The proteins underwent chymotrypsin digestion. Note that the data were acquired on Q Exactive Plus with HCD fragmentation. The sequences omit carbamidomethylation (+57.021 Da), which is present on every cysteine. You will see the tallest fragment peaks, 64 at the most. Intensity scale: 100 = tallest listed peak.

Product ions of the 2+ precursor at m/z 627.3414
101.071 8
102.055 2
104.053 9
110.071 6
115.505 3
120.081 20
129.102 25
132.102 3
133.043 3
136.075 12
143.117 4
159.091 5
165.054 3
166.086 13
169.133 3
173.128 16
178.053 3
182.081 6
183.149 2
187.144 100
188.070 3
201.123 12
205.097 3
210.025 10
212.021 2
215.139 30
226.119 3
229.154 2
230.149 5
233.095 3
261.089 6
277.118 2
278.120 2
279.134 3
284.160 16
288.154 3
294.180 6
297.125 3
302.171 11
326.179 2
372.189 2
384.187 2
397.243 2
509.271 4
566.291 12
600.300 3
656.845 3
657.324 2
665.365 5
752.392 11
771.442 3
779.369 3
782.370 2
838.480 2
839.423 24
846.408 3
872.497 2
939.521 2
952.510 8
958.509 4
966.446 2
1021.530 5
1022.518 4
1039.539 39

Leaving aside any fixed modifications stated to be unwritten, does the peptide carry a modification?
No.

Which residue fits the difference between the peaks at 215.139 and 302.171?
A difference of 87.032 is observed; it matches serine (S), residue mass 87.032.

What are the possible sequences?
TLSLSSVGNTKF [99%]

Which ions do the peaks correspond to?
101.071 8 unassigned
102.055 2 unassigned
104.053 9 unassigned
110.071 6 unassigned
115.505 3 unassigned
120.081 20 imm. F
129.102 25 unassigned
132.102 3 unassigned
133.043 3 unassigned
136.075 12 unassigned
143.117 4 unassigned
159.091 5 unassigned
165.054 3 unassigned
166.086 13 y1
169.133 3 unassigned
173.128 16 internal LS-CO
178.053 3 unassigned
182.081 6 unassigned
183.149 2 unassigned
187.144 100 a2
188.070 3 unassigned
201.123 12 internal LS
205.097 3 unassigned
210.025 10 unassigned
212.021 2 unassigned
215.139 30 b2
226.119 3 unassigned
229.154 2 unassigned
230.149 5 internal TK
233.095 3 unassigned
261.089 6 unassigned
277.118 2 unassigned
278.120 2 unassigned
279.134 3 unassigned
284.160 16 b3-H2O
288.154 3 internal SLS
294.180 6 y2
297.125 3 unassigned
302.171 11 b3
326.179 2 unassigned
372.189 2 internal VGNT
384.187 2 unassigned
397.243 2 b4-H2O
509.271 4 y4
566.291 12 y5
600.300 3 unassigned
656.845 3 unassigned
657.324 2 unassigned
665.365 5 y6
752.392 11 y7
771.442 3 unassigned
779.369 3 unassigned
782.370 2 unassigned
838.480 2 unassigned
839.423 24 y8
846.408 3 unassigned
872.497 2 unassigned
939.521 2 unassigned
952.510 8 y9
958.509 4 unassigned
966.446 2 unassigned
1021.530 5 y10-H2O
1022.518 4 y10-NH3
1039.539 39 y10

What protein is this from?
Anillin (ANLN, Q9NQW6), residues 946 to 957.